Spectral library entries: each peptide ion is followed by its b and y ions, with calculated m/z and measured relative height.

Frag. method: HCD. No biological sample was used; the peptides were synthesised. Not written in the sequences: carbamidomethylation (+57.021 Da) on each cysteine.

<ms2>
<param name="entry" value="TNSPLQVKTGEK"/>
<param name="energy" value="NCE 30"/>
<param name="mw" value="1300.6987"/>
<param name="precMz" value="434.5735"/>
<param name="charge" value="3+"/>
<mz>500.295 543.811 216.098 789.446 661.388 434.225 902.531 562.320 451.769 147.113 999.583 333.177 600.833 395.227 303.130 331.198 276.155</mz>
<intensity>100 75 50 49 41 39 31 30 29 20 9 9 9 8 7 4 2</intensity>
<assignment>"y9++" "y10++" "b2" "y7" "y6" "y4" "y8" "y5" "y8++" "y1" "y9" "y3" "y11++" "y7++" "b3" "y6++" "y2"</assignment>
</ms2>

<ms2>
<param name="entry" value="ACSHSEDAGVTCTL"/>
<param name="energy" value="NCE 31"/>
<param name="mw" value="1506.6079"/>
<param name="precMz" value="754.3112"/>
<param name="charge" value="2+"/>
<mz>915.326 1014.395 233.150 858.305 787.268 558.225 1115.442 393.180 458.167 507.701 672.241 543.198 456.166 494.228 132.102 1275.473 232.075 595.261 1376.521 429.656</mz>
<intensity>100 76 39 26 26 24 22 22 13 12 12 11 11 10 9 7 2 2 2 2</intensity>
<assignment>"b9" "b10" "y2" "b8" "b7" "b11++" "b11" "y3" "b9++" "b10++" "b6" "b5" "b4" "y4" "y1" "b12" "b2" "y11++" "b13" "b8++"</assignment>
</ms2>

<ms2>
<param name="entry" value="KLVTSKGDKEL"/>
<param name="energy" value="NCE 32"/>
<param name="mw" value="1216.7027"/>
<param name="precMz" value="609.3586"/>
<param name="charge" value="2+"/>
<mz>976.531 543.811 877.463 1089.615 829.478 341.255 479.290 242.186 389.239 776.415</mz>
<intensity>100 81 79 52 35 32 21 20 19 17</intensity>
<assignment>"y9" "b10++" "y8" "y10" "b8" "b3" "b9++" "b2" "y3" "y7"</assignment>
</ms2>